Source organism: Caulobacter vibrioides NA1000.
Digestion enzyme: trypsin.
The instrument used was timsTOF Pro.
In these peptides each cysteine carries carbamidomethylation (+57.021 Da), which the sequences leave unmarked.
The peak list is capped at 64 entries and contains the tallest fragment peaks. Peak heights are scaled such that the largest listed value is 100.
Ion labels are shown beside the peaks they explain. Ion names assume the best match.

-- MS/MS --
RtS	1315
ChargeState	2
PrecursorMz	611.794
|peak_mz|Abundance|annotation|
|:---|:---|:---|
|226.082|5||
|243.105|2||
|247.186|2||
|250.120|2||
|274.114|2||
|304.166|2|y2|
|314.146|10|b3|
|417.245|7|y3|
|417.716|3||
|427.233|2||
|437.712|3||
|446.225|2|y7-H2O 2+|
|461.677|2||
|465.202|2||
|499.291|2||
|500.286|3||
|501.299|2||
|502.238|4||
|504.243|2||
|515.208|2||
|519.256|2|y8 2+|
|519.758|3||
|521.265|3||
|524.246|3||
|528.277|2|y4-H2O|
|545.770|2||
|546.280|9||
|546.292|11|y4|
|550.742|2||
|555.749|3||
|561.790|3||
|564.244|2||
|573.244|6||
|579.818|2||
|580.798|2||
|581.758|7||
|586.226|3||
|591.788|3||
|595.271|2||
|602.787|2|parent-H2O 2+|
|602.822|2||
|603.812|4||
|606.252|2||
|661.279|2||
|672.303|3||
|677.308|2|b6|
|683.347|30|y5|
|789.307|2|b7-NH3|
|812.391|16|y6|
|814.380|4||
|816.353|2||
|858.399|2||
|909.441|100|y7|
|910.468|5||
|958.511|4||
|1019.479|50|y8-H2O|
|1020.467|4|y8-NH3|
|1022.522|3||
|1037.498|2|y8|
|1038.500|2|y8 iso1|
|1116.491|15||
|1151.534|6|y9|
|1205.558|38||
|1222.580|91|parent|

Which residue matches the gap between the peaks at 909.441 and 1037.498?
The gap amounts to 128.057; the matching residue is glutamine (Q) at residue mass 128.059.

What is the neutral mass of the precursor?
Subtract 1.00728 from the m/z and multiply the result by 2: 1221.573 Da.

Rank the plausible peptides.
ANQPEHELER (very high, 99%)

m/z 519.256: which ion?
m/z 519.256 is assigned as y8 2+, that is, the last 8 residues (QPEHELER), charge 2+.

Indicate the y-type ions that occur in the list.
y2, y3, y4, y5, y6, y7, y8 and y9.

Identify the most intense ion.
That's y7 at m/z 909.441, in other words the last 7 residues (PEHELER), charge 1+.

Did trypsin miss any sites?
No.